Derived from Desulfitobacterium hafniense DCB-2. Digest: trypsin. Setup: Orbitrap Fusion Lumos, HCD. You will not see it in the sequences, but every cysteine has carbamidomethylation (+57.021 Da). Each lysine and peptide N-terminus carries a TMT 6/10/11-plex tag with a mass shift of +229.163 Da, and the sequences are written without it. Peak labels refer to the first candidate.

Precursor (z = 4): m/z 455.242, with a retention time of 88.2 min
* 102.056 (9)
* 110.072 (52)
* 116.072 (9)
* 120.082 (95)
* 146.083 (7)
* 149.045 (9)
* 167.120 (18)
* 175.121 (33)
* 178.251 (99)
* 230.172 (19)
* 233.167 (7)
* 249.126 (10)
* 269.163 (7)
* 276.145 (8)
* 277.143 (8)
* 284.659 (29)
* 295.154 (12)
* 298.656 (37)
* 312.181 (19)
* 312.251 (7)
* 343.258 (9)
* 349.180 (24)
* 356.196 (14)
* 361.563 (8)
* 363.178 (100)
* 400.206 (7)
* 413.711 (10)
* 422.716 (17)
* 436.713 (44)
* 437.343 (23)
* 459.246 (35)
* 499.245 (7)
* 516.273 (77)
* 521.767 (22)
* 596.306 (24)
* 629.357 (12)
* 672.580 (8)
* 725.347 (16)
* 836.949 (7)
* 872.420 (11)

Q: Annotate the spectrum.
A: 175.121 = y1+, 312.181 = y2+, 516.273 = y4+, 629.357 = y5+, 459.246 = b2+, 596.306 = b3+, 298.656 = b3++, 725.347 = b4+, 363.178 = b4++, 872.420 = b5+, 436.713 = b5++, 521.767 = b7++, 295.154 = y2-NH3+, 499.245 = y4-NH3+, 102.056 = imm E, 110.072 = imm H, 120.082 = imm F, 230.172 = cleaved tag

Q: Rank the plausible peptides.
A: DNHEFIGFIGFHR [99%]

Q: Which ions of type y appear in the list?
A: y1, y2, y4 and y5.

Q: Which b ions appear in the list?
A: b2, b3, b4, b5 and b7.

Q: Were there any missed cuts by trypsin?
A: It has none.